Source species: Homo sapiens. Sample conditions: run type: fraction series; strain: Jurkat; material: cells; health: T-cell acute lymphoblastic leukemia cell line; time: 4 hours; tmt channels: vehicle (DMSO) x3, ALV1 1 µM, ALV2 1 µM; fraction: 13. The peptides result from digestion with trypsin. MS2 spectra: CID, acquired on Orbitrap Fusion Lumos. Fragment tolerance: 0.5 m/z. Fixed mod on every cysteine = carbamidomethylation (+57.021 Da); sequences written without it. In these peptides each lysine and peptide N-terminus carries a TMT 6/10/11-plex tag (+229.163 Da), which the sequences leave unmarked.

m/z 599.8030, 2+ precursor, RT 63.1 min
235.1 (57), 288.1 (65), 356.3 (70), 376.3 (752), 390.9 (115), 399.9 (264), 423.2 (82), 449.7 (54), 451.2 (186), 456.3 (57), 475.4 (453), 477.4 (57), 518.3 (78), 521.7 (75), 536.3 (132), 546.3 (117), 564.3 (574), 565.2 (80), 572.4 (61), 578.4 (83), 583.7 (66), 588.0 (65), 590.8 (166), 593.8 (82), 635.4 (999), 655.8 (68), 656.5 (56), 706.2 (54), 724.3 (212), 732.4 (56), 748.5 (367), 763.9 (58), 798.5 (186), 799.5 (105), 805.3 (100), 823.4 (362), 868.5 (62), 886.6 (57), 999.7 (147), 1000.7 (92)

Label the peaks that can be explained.
y2 +IR: 288.1
y4 +EF: 564.3
b3 +M(ox)EE: 635.4
y4-H2O: 546.3
y6-NH3: 805.3
precursor-H2O^2+: 590.8
y4 M+1: 565.2

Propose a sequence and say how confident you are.
M(ox)EEEFIR
Certainty: 85%
Lower-ranked matches: something unlisted [15%]

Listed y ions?
y2 and y4.

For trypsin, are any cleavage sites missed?
None were missed.

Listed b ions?
b3.

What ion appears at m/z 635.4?
The identity of the m/z 635.4 peak is b3: the first 3 residues (MEE), charge 1+.